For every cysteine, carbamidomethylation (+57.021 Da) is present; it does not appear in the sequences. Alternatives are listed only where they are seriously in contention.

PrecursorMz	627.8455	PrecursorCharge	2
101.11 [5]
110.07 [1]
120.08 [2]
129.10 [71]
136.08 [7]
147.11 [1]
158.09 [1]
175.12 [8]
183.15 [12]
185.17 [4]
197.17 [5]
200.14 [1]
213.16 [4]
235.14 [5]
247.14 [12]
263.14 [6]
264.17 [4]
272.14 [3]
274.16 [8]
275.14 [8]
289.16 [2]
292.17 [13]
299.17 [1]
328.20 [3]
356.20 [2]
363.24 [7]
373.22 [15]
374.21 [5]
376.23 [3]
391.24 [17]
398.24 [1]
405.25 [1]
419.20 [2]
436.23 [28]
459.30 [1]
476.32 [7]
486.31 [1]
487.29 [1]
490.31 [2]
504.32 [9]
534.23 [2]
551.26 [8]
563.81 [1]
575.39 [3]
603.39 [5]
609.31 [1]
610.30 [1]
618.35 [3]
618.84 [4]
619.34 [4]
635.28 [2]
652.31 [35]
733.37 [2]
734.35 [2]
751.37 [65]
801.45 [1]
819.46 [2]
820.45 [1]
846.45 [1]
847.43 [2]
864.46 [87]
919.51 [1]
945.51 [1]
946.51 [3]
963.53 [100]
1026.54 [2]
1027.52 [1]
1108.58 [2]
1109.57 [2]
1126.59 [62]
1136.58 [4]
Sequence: KYVIVTDFNR (confidence 0.99)
PTMs: none
Molecular formula: C58H91N15O16
Calculated monoisotopic mass: 1253.6768 Da
Precursor error: -0.3 ppm
Bond coverage: 9 of 9
Source protein: Chemotaxis protein CheV (VC_1602, Q9KRN4)
Taxon: Vibrio cholerae
Measured neutral mass: 1253.676 Da
Assignments: 963.53 [y8], 864.46 [y7], 751.37 [y6], 1126.59 [y9], 652.31 [y5], 436.23 [y3], 391.24 [b3], 373.22 [b3-H2O], 292.17 [b2], 504.32 [b4], 275.14 [b2-NH3], 175.12 [y1], 274.16 [b2-H2O], 551.26 [y4], 476.32 [a4], 136.08 [Y immonium], 363.24 [a3], 263.14 [internal YV], 101.11 [a1], 374.21 [b3-NH3], 235.14 [internal YV-CO], 603.39 [b5], 619.34 [parent-NH3^2], 185.17 [internal VI-CO], 618.84 [parent-H2O^2], 264.17 [a2], 213.16 [internal VI], 575.39 [a5], 376.23 [internal YVI], 272.14 [y2-NH3], 946.51 [y8-NH3], 419.20 [y3-NH3], 734.35 [y6-NH3], 819.46 [b7], 847.43 [y7-NH3], 120.08 [F immonium], 635.28 [y5-NH3], 289.16 [y2], 1108.58 [y9-H2O], 1109.57 [y9-NH3], 733.37 [y6-H2O], 534.23 [y4-NH3], 945.51 [y8-H2O], 846.45 [y7-H2O], 801.45 [b7-H2O], 486.31 [b4-H2O], 487.29 [b4-NH3], 158.09 [y1-NH3]

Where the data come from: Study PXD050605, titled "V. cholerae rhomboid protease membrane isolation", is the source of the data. The sample was prepared from Vibrio cholerae O1 biovar El Tor str. N16961. Experimental condition: strain: N16961; material: membrane fraction; fraction: gel band 10. Enzymatic digestion was performed using trypsin. The spectra were recorded on Orbitrap Fusion Lumos.